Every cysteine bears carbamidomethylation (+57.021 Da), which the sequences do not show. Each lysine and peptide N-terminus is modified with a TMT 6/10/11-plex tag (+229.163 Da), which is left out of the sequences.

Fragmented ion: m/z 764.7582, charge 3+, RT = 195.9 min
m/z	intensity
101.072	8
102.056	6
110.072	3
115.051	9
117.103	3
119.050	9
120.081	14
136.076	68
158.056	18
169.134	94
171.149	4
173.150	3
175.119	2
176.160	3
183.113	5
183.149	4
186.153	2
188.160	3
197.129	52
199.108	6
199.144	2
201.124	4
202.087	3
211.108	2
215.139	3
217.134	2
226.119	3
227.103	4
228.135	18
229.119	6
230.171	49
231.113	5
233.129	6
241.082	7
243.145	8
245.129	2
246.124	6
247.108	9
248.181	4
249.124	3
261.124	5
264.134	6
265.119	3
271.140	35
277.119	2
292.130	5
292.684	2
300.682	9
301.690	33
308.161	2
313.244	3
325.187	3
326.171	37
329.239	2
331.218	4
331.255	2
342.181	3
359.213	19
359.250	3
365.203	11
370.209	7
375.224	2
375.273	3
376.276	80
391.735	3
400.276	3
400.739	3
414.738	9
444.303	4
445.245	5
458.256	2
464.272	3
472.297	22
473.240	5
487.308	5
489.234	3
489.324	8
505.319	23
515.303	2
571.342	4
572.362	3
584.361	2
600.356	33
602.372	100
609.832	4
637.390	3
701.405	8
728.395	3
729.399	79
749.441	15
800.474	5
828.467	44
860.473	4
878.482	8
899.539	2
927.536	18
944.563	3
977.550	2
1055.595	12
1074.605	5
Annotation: 376.28 y1 | 505.32 y2 | 602.37 y3 | 301.69 y3²⁺ | 749.44 y4 | 375.22 y4²⁺ | 878.48 y5 | 977.55 y6 | 1074.61 y7 | 359.21 b1 | 472.30 b2 | 600.36 b3 | 729.40 b4 | 828.47 b5 | 927.54 b6 | 1055.60 b7 | 359.25 y1-NH3 | 487.31 y2-H2O | 584.36 y3-H2O | 292.68 y3-H2O²⁺ | 860.47 y5-H2O | 331.22 a1 | 444.30 a2 | 572.36 a3 | 701.41 a4 | 800.47 a5 | 899.54 a6 | 169.13 internal PV-CO | 171.15 internal VV-CO | 197.13 internal PV | 199.11 internal PE-CO | 199.14 internal VV | 201.12 internal EV-CO | 211.11 internal EV-H2O | 217.13 internal FP-CO | 227.10 internal PE | 228.14 internal VQ | 229.12 internal EV | 233.13 internal YP-CO | 245.13 internal FP | 249.12 internal EF-CO | 261.12 internal YP | 264.13 internal QY-CO | 277.12 internal EF | 292.13 internal QY | 308.16 internal PVE-H2O | 326.17 internal PVE | 473.24 internal PVEF | 489.23 internal YPVE | 101.07 imm Q | 102.06 imm E | 120.08 imm F | 136.08 imm Y | 230.17 cleaved tag
Best candidate: ELQEVVQYPVEFPEK (confidence 0.99)
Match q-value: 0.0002
Observed mass: 2291.253 Da
Order not shown by the fragments: none

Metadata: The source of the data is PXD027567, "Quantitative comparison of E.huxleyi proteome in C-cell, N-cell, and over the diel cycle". Sample from Emiliania huxleyi. The digestion used trypsin. The instrument in this experiment was Q Exactive HF; ions were fragmented by HCD.